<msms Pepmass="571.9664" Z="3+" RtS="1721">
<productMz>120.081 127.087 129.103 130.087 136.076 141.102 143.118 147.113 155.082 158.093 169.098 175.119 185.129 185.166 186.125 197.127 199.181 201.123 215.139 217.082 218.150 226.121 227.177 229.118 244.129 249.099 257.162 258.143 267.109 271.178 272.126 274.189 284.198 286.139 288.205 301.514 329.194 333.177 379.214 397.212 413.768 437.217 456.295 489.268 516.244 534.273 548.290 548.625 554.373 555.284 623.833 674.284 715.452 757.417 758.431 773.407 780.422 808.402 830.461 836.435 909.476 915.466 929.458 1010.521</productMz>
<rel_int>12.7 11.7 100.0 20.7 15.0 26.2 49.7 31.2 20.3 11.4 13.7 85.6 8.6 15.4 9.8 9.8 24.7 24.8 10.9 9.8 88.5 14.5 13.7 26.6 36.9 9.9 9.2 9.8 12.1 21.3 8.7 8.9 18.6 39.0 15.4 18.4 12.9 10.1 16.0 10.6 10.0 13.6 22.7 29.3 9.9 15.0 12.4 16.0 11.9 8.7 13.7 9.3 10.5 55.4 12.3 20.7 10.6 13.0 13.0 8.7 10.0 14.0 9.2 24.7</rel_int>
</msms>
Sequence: APGIEHVTEYKGVDAK
Confidence in the match: very high, 99%
Next best: n/a
Molecular formula: C76H120N20O25
Mass error: +2.3 ppm
Intensity explained: 44%
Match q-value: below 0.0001
Protein: ABC transporter permease (OGH68_14375, A0ABY6I8I8)
Residues: 557-572
Species: Streptomyces peucetius
Observed mass: 1712.877 Da
Order taken from the database: I4-E5, H6-V7, Y10-K11, G12-V13
Explained peaks:
- 129.103: y1-18
- 130.087: y1-17
- 136.076: immonium Y
- 141.102: a2
- 147.113: y1
- 169.098: b2
- 201.123: y2-17
- 218.150: y2
- 226.121: b3
- 272.126: internal GVD
- 286.139: internal VDA
- 333.177: y3
- 397.212: internal PGIE
- 437.217: internal GIEH
- 489.268: y5
- 534.273: internal PGIEH
- 548.290: y15^3
- 548.625: y15^3 M+1
- 623.833: y11^2
- 773.407: y14^2
- 780.422: y7
- 909.476: y8
- 1010.521: y9

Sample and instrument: Species: Streptomyces peucetius subsp. caesius. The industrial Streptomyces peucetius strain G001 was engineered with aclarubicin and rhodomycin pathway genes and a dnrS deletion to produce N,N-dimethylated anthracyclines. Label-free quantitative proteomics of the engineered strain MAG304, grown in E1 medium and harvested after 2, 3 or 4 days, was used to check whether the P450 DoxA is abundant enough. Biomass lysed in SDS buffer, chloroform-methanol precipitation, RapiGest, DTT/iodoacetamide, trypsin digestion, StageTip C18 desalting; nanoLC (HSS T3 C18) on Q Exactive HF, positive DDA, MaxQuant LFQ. Proteolytic enzyme: trypsin. The peptide ions were fragmented by HCD; the mass spectrometer was Q Exactive HF.